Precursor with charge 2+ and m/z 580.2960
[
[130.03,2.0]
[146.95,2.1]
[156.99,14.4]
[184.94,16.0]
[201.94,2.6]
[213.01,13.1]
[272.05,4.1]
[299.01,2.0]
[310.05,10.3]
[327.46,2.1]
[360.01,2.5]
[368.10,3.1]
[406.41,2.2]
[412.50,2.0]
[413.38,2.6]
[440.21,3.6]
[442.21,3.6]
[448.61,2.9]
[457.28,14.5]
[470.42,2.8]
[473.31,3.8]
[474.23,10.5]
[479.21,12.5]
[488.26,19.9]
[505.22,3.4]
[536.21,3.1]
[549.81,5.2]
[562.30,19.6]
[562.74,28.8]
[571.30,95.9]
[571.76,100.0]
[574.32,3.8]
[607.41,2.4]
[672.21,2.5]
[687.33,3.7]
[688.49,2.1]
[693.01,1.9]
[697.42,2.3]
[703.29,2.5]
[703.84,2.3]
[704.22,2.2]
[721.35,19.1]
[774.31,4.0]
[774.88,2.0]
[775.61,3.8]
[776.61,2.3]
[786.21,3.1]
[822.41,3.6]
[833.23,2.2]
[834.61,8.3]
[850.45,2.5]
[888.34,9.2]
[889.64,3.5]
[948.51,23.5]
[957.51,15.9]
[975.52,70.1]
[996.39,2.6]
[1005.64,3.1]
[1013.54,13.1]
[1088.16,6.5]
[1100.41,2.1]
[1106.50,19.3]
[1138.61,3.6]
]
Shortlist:
- AISNSTEFYK (near certain)
Modified residues: none; Formula: C52H78N12O18; Calculated mass: 1158.5557 Da; Mass error: +18.7 ppm; Matched intensity: 51%; Cleavages seen: 8 of 9; Taxon: Desulfonema magnum; Measured neutral mass: 1158.577 Da; Residues whose order the peaks leave open: A1-I2
Assigned peaks:
- 146.95: y1
- 310.05: y2
- 457.28: y3
- 687.33: y5
- 774.31: y6
- 888.34: y7
- 975.52: y8
- 488.26: y8^2
- 184.94: b2
- 272.05: b3
- 473.31: b5
- 574.32: b6
- 703.29: b7
- 850.45: b8
- 1013.54: b9
- 130.03: y1-NH3
- 440.21: y3-NH3
- 957.51: y8-H2O
- 479.21: y8-H2O^2
- 368.10: b4-H2O
- 833.23: b8-NH3
- 996.39: b9-NH3
- 156.99: a2
- 822.41: a8
- 571.30: prec-H2O^2
- 688.49: y5 M+1

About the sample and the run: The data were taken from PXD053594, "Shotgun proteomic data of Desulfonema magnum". The biological source of the sample is Desulfonema magnum str. Montpellier. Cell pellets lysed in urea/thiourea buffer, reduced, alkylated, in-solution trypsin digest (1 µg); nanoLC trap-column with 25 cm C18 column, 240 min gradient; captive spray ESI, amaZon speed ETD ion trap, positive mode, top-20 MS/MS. Sample conditions: material: cells; medium: 4-hydroxybenzoate; extract: whole-cell lysate, in-solution tryptic digest (shotgun). Proteins were subjected to digestion with trypsin. The measurements were made on Bruker Daltonics amaZon series. Fragment masses are of low resolution, good to about 0.5 m/z.